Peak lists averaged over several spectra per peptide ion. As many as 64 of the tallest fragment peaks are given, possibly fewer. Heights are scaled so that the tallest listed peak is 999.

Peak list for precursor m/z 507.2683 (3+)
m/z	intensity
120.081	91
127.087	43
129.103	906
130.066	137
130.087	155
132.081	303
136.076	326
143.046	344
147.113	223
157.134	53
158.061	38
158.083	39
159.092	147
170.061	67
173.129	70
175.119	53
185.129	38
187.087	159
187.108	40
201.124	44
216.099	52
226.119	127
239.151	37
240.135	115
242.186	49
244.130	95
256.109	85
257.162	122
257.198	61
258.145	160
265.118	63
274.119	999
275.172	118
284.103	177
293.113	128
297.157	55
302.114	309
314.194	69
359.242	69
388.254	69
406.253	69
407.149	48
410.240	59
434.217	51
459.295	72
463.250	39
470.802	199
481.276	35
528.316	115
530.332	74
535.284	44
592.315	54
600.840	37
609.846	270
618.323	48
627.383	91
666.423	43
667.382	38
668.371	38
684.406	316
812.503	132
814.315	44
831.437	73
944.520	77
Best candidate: DWYDKKGPAAIQK
Chance of being right: 0.99
Mods: none
Monoisotopic mass: 1518.7831 Da
Source protein: Keratin, type I cytoskeletal 9 (KRT9, P35527)
Protein positions: 187-199
Fragment matches: 129.103 y1-H2O, 130.087 y1-NH3, 136.076 imm(Y), 147.113 y1, 157.134 internal-AI-CO, 159.092 imm(W), 185.129 internal-AI, 226.119 internal-GPA, 240.135 internal-PAA, 244.130 internal-DK, 257.162 y2-H2O, 257.198 internal-KK, 258.145 y2-NH3, 274.119 a2, 275.172 y2, 284.103 b2-H2O, 297.157 internal-GPAA, 302.114 b2, 314.194 y6^2, 388.254 y3, 459.295 y4, 470.802 y9^2, 481.276 internal-PAAIQ, 528.316 y10^2, 530.332 y5, 535.284 internal-YDKK, 600.840 y11-H2O^2, 609.846 y11^2, 627.383 y6, 667.382 y7-NH3, 684.406 y7, 812.503 y8

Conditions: The sample was taken from Homo sapiens. The peptide ions were fragmented by HCD.